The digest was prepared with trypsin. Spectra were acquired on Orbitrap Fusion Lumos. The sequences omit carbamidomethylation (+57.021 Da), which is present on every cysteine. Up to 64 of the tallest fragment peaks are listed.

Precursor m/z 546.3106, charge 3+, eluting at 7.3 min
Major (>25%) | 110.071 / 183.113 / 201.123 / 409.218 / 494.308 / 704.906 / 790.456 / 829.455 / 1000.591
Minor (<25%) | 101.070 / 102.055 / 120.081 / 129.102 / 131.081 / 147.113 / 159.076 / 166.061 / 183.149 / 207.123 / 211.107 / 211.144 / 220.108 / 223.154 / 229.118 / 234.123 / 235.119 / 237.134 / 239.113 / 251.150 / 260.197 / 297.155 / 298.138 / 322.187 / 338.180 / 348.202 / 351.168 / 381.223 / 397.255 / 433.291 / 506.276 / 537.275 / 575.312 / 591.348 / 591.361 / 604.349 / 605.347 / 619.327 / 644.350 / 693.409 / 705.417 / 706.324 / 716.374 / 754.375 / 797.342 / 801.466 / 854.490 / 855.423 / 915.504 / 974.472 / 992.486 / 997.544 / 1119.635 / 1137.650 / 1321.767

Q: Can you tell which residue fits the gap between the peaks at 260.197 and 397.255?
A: The distance between the peaks is 137.058, which fits the residue mass of histidine (H), 137.059.

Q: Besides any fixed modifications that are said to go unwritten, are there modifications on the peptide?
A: None to report.

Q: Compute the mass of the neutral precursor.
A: 1635.910 Da. Working: subtract the proton mass 1.00728 from the m/z, then multiply by 3.

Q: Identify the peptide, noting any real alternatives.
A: EVSALHPLPAQPHLK (firm, 99%)

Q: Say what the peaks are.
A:
y1: 147.113
y2: 260.197
y3: 397.255
y4: 494.308
y6: 693.409
y7: 790.456
y9: 1000.591
y10: 1137.650
y12: 1321.767
y13 2+: 704.906
b2: 229.118
y1-H2O: 129.102
b2-H2O: 211.107
b3-H2O: 298.138
b7-H2O: 716.374
b8-H2O: 829.455
b10-H2O: 997.544
a1: 102.055
a2: 201.123
int(SA-CO): 131.081
int(SA): 159.076
int(PL-CO): 183.149
int(HP-CO): 207.123
int(PL): 211.144
int(LH-CO): 223.154
int(HP): 235.119
int(LH): 251.150
int(PAQ): 297.155
int(ALH): 322.187
int(LHP): 348.202
int(SALH): 409.218
int(PAQPHL): 644.350
imm Q: 101.070
imm H: 110.071

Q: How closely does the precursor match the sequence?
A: Taking 546.3105 as the calculated m/z, the error equals +0.2 ppm.